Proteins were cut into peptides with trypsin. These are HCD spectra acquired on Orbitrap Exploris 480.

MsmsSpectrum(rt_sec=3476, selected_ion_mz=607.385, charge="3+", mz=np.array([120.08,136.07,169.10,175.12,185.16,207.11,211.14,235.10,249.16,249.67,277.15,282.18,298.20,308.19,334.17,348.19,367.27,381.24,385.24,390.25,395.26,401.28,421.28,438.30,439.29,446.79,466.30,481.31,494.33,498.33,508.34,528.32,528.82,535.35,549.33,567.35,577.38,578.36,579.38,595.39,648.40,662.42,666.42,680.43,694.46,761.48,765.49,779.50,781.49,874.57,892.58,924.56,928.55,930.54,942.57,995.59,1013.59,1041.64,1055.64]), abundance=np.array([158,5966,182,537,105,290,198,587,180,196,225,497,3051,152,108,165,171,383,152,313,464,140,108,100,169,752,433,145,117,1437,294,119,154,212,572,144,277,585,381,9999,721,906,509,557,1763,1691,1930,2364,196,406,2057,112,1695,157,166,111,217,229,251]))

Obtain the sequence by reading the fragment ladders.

Precursor m/z 607.385 at 3+ works out to 1819.133 Da neutral mass.

Starting from water plus a proton (19.018), the y series reads from the C-terminus:
y1 175.12: +156.10 = R
y3 401.28: +226.16 = maybe L/I + L/I
y4 498.33: +97.05 = P
y5 595.39: +97.06 = P
y6 694.46: +99.07 = V
y7 765.49: +71.03 = A
y8 928.55: +163.06 = Y
y9 1041.64: +113.09 = L/I
Intact peptide (MH+) less the final y ion: 778.50 = a gap, left open

b series, read from the N-terminus, starting from a proton (1.007):
b2 211.14: +210.13 = a gap, perhaps L/I + P
b3 282.18: +71.04 = A
b4 395.26: +113.08 = L/I
b5 508.34: +113.08 = L/I
b6 579.38: +71.04 = A
b7 680.43: +101.05 = T
b8 779.50: +99.07 = V
b9 892.58: +113.08 = L/I
b10 1055.64: +163.06 = Y

From these steps alone: <gap 210.13>ALLATVLYAVPP<gap 226.16>R. Any L could be I.

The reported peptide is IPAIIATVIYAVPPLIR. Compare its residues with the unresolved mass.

IP accounts for the 210.13 gap (calc. 210.137).
LI accounts for the 226.16 gap (calc. 226.168).
The peptide's calculated mass is 1819.134 Da.

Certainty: high, 99%
Explained peaks: y1+ = 175.12, y3+ = 401.28, y4+ = 498.33, y4++ = 249.67, y5+ = 595.39, y5++ = 298.20, y6+ = 694.46, y7+ = 765.49, y8+ = 928.55, y9+ = 1041.64, b2+ = 211.14, b3+ = 282.18, b4+ = 395.26, b5+ = 508.34, b6+ = 579.38, b7+ = 680.43, b8+ = 779.50, b9+ = 892.58, b10+ = 1055.64, y4-NH3+ = 481.31, y5-NH3+ = 578.36, b7-H2O+ = 662.42, b8-H2O+ = 761.48, b9-H2O+ = 874.57, internal PA = 169.10, internal YA-CO = 207.11, internal YA = 235.10, internal IY-CO = 249.16, internal IY = 277.15, internal PPL = 308.19, internal YAV = 334.17, internal IYA = 348.19, internal IATV = 385.24, internal PPLI = 421.28, internal PAIIA = 466.30, internal PAIIAT = 567.35, Y immonium = 136.07